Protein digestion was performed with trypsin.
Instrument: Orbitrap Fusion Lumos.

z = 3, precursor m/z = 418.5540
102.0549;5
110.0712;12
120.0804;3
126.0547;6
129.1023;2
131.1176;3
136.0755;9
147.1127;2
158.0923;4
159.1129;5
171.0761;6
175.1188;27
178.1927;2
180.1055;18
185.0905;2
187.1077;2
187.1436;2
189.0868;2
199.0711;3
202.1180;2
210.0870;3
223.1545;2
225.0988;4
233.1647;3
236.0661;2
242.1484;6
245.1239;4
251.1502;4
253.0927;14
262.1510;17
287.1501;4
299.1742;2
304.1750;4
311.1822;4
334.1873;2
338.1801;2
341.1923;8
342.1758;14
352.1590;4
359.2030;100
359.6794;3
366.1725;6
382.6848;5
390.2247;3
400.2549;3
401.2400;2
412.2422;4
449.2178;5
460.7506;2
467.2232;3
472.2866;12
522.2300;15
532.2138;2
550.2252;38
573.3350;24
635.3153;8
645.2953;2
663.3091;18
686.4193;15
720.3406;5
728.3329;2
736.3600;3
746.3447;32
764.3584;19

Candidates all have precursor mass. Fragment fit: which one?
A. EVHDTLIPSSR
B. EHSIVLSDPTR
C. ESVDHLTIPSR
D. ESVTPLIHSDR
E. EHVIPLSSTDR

Result: C, ESVDHLTIPSR.

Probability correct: 0.99
Explained peaks: 102.0549 = a1, 110.0712 = imm H, 158.0923 = y1-17, 159.1129 = internal-SV-28, 175.1188 = y1, 180.1055 = y3(2+), 185.0905 = internal-PS, 187.1077 = internal-SV, 189.0868 = a2, 199.0711 = b2-18, 223.1545 = internal-HL-28, 225.0988 = internal-DH-28, 245.1239 = y2-17, 251.1502 = internal-HL, 253.0927 = internal-DH, 262.1510 = y2, 341.1923 = y3-18, 342.1758 = y3-17, 352.1590 = internal-VDH, 359.2030 = y3, 382.6848 = b7-18(2+), 412.2422 = y7(2+), 460.7506 = y8-18(2+), 467.2232 = internal-DHLT, 472.2866 = y4, 550.2252 = b5-18, 573.3350 = y5, 663.3091 = b6-18, 686.4193 = y6, 764.3584 = b7-18